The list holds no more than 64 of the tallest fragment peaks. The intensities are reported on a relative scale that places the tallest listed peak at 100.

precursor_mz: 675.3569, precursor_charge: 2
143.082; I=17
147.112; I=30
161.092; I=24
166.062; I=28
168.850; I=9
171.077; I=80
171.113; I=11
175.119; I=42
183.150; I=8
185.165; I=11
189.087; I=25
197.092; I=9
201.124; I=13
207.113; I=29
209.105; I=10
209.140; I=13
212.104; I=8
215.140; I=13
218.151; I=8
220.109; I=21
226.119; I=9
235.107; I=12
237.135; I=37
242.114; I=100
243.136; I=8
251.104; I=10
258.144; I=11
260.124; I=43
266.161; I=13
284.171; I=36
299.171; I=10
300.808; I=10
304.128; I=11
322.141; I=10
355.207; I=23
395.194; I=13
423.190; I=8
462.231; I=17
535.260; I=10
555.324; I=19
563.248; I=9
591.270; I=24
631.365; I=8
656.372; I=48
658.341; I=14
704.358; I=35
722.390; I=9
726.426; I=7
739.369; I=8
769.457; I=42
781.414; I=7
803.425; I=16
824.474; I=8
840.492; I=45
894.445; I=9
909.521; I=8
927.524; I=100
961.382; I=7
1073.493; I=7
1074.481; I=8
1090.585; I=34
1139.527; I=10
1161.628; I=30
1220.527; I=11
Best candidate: STAYSALTSIAHK
Estimated probability: 99%
Chemical formula: C59H96N16O20; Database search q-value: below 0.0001; Taxon: Rattus norvegicus; Precursor neutral mass: 1348.699 Da; Order taken from the database: S1-T2, S9-I10
Annotation: [(147.112, "y1"), (284.171, "y2"), (355.207, "y3"), (555.324, "y5"), (656.372, "y6"), (769.457, "y7"), (840.492, "y8"), (927.524, "y9"), (1090.585, "y10"), (1161.628, "y11"), (189.087, "b2"), (260.124, "b3"), (423.190, "b4"), (266.161, "y2-H2O"), (909.521, "y9-H2O"), (171.077, "b2-H2O"), (242.114, "b3-H2O"), (563.248, "b6-H2O"), (161.092, "a2"), (395.194, "a4"), (201.124, "int SI"), (207.113, "int AY-CO"), (209.105, "int AH"), (215.140, "int LT"), (235.107, "int AY"), (251.104, "int YS"), (304.128, "int AYS-H2O"), (322.141, "int AYS")]

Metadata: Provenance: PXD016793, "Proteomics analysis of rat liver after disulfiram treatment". The biological material was derived from Rattus norvegicus. Recorded for this sample: strain: Sprague-Dawley; material: liver; treatment: disulfiram; dose: 100 mg/kg body weight; medium: standard diet; time: 12 weeks. The protease here was trypsin. Precursors were fragmented using HCD; instrument: Q Exactive.